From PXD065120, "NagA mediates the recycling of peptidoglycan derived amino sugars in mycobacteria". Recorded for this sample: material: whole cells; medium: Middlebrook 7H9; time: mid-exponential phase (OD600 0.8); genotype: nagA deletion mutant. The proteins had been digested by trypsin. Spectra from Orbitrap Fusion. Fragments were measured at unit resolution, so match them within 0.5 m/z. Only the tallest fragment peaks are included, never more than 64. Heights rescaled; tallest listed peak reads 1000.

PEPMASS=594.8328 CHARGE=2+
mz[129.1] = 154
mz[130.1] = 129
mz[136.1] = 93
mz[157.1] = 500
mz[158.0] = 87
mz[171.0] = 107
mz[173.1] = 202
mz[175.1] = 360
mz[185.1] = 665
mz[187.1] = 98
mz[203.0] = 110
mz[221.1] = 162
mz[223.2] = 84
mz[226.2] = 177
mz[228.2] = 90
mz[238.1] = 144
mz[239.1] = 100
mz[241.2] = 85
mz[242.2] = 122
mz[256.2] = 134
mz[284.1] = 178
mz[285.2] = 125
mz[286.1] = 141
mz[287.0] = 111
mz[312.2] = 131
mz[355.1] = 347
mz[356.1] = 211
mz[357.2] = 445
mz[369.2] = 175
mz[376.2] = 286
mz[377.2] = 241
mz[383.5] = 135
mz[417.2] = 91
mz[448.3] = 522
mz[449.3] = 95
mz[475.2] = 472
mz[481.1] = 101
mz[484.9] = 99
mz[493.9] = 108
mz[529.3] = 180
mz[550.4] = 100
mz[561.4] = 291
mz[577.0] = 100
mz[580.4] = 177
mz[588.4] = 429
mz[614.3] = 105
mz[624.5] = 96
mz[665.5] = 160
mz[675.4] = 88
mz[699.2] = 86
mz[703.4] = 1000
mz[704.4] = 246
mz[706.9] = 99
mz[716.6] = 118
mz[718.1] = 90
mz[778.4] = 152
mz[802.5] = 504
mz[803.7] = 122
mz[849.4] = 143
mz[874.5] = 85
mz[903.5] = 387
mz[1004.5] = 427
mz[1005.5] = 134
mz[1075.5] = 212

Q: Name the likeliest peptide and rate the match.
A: IATTVDIVSGGR (0.99)

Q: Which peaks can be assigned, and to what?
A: {"y1": 175.1, "y4": 376.2, "y5": 475.2, "y6": 588.4, "y7": 703.4, "y8": 802.5, "y9": 903.5, "y10": 1004.5, "y11": 1075.5, "b2": 185.1, "b4-H2O": 369.2, "a2": 157.1, "y7 iso1": 704.4, "y8 iso1": 803.7, "y10 iso1": 1005.5}

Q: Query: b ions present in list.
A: b2.